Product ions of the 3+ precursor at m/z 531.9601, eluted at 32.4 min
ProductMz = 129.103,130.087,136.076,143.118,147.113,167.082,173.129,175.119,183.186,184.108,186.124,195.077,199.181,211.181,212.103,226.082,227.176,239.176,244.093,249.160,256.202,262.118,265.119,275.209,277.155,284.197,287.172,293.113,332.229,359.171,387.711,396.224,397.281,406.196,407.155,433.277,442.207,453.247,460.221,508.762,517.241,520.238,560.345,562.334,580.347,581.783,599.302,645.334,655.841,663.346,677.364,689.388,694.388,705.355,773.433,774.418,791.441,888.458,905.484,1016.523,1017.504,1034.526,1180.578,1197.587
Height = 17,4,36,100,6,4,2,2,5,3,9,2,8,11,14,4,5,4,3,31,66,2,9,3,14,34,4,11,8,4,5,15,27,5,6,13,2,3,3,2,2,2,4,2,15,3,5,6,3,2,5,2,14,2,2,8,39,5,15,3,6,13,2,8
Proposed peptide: (cam)-IILYENPNFTGKK - 75%
Precursor neutral mass: 1592.858 Da
Peak annotations: 147.113 -> y(1)+; 275.209 -> y(2)+; 332.229 -> y(3)+; 433.277 -> y(4)+; 580.347 -> y(5)+; 694.388 -> y(6)+; 791.441 -> y(7)+; 396.224 -> y(7)++; 905.484 -> y(8)+; 453.247 -> y(8)++; 1034.526 -> y(9)+; 1197.587 -> y(10)+; 599.302 -> y(10)++; 655.841 -> y(11)++; 284.197 -> b(2)+; 397.281 -> b(3)+; 560.345 -> b(4)+; 689.388 -> b(5)+; 129.103 -> y(1)-H2O+; 130.087 -> y(1)-NH3+; 562.334 -> y(5)-H2O+; 677.364 -> y(6)-NH3+; 773.433 -> y(7)-H2O+; 774.418 -> y(7)-NH3+; 387.711 -> y(7)-NH3++; 888.458 -> y(8)-NH3+; 1016.523 -> y(9)-H2O+; 1017.504 -> y(9)-NH3+; 508.762 -> y(9)-H2O++; 143.118 -> a(1)+; 256.202 -> a(2)+; 184.108 -> int(NP-CO); 186.124 -> int(GK); 199.181 -> int(IL-CO); 212.103 -> int(NP); 226.082 -> int(EN-H2O); 227.176 -> int(IL); 244.093 -> int(EN); 249.160 -> int(LY-CO); 262.118 -> int(NF); 265.119 -> int(YE-CO); 277.155 -> int(LY); 287.172 -> int(TGK); 293.113 -> int(YE); 359.171 -> int(PNF); 406.196 -> int(LYE); 407.155 -> int(YEN); 460.221 -> int(PNFT); 517.241 -> int(PNFTG); 520.238 -> int(LYEN); 645.334 -> int(PNFTGK); 136.076 -> Imm-Y

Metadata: Sample origin: Homo sapiens. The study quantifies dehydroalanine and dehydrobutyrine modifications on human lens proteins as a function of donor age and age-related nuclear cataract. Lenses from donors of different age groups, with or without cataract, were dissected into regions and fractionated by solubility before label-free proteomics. The sample: material: lens fiber cells; extract: urea-insoluble fraction. Proteins were cut into peptides with trypsin. Acquired on Q Exactive with HCD.